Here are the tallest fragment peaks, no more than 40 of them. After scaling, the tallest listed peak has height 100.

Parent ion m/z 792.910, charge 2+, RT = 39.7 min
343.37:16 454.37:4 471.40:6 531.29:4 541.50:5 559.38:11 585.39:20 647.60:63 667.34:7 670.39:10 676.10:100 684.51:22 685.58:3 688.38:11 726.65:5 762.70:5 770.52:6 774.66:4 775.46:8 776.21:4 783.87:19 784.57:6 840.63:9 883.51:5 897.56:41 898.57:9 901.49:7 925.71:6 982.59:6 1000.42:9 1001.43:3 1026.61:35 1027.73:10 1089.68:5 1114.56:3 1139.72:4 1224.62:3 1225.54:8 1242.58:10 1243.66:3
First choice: AYGPGLEGGVVNQPAR
Conf.: almost certain
Modifications: none | Elemental formula: C69H109N21O22 | Calculated mass: 1583.8056 Da | Backbone bonds with an ion: 10 of 15 | Protein match: Filamin-C (CGI_10003521, K1PW06) | Location: 648-663 | Organism: Magallana gigas | Neutral mass: 1583.805 Da | Order taken from the database: A1-Y2, P4-G5, G9-V10, P14-R16
Peaks accounted for:
343.37 16 y3
454.37 4 y4-17
471.40 6 y4
531.29 4 a6
541.50 5 b6-18
559.38 11 b6
585.39 20 y5
647.60 63 y13^2
667.34 7 none
670.39 10 b7-18
676.10 100 y14^2
684.51 22 y6
685.58 3 y6+i
688.38 11 b7
726.65 5 none
762.70 5 none
770.52 6 none
774.66 4 none
775.46 8 none
776.21 4 none
783.87 19 precursor-18^2
784.57 6 none
840.63 9 y8
883.51 5 b10-18
897.56 41 y9
898.57 9 y9+i
901.49 7 b10
925.71 6 none
982.59 6 b11-18
1000.42 9 b11
1001.43 3 b11+i
1026.61 35 y10
1027.73 10 y10+i
1089.68 5 none
1114.56 3 b12
1139.72 4 y11
1224.62 3 b13-18
1225.54 8 b13-17
1242.58 10 b13
1243.66 3 b13+i

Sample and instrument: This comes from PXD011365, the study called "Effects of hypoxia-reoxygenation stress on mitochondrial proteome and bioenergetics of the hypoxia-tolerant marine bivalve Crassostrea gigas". This sample is of Magallana gigas origin. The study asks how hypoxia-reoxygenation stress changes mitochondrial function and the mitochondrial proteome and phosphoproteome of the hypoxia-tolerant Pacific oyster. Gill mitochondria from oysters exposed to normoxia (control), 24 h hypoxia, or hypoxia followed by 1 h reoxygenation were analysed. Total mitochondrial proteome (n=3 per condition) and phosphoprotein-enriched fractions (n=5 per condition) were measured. Conditions of this sample: material: gill mitochondria. Enzyme: trypsin. Fragmentation mode: CID. Fragments were measured at unit resolution, so match them within 0.5 m/z.